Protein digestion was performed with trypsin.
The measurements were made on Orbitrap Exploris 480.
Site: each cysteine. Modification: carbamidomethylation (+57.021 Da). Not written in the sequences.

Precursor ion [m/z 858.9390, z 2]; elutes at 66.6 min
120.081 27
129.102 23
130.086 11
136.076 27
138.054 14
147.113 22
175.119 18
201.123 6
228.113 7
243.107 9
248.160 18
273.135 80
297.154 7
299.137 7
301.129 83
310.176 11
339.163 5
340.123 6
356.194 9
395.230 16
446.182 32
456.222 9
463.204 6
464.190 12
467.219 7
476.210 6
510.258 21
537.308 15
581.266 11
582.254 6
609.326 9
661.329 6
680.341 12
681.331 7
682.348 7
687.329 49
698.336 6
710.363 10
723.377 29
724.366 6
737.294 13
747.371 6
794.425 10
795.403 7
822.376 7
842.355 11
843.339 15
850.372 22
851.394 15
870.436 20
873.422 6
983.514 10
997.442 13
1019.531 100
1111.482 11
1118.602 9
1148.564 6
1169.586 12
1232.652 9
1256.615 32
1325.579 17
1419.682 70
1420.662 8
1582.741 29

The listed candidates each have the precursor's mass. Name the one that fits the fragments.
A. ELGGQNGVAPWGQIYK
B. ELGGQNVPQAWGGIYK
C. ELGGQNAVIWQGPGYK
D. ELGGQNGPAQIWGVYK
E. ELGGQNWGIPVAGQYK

The answer is ELGGQNVPQAWGGIYK, option B. Ion types: b and y; matched: 5 for A, 10 for B, 5 for C, 5 for D and 5 for E.

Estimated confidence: confident
Matched peaks: y1 at 147.113, y2 at 310.176, y5 at 537.308, y6 at 723.377, y7 at 794.425, y9 at 1019.531, y10 at 1118.602, y11 at 1232.652, b7 at 698.336, b8 at 795.403, y1-H2O at 129.102, y1-NH3 at 130.086, b4-H2O at 339.163, b5-H2O at 467.219, b6-H2O at 581.266, b6-NH3 at 582.254, b7-H2O at 680.341, b7-NH3 at 681.331, internal-GGQ at 243.107, internal-PQA at 297.154, internal-WGG at 301.129, internal-LGGQ at 356.194, Imm-Y at 136.076